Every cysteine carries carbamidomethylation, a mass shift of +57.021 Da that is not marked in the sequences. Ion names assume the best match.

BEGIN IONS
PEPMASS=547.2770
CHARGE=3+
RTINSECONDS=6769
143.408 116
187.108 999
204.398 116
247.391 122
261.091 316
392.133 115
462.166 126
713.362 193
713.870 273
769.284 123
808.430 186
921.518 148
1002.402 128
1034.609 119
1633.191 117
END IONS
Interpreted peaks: y6+ 808.430, y7+ +L 921.518, y8+ +L 1034.609, y11++ +MEM 713.362, a2+ 187.108, int. ME 261.091, int. MEM 392.133, y11++ iso1 713.870
Possible sequences: {"DVMEMLLKRVENY": 0.90}
Mods: none
Calculated monoisotopic mass: 1638.8109 Da
Precursor error: -1.1 ppm
Explained intensity: 73%
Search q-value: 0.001
Organism: Trichoplusia ni
Order taken from the database: D1-V2, M3-M5, K8-Y13

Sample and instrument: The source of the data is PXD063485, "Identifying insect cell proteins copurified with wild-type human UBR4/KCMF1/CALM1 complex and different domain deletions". Organism of origin: Trichoplusia ni. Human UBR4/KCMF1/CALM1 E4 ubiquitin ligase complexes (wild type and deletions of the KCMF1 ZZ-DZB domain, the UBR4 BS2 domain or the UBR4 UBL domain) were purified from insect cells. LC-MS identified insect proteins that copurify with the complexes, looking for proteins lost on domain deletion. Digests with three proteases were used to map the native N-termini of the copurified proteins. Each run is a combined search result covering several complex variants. Conditions of this sample: strain: High Five cells; material: purified recombinant human UBR4/KCMF1/CALM1 complex with copurified insect proteins; extract: HisTrap affinity and size-exclusion purification. Protein digestion was performed with Asp-N. Peptides were fragmented with HCD and the spectra were recorded on Orbitrap Exploris 480.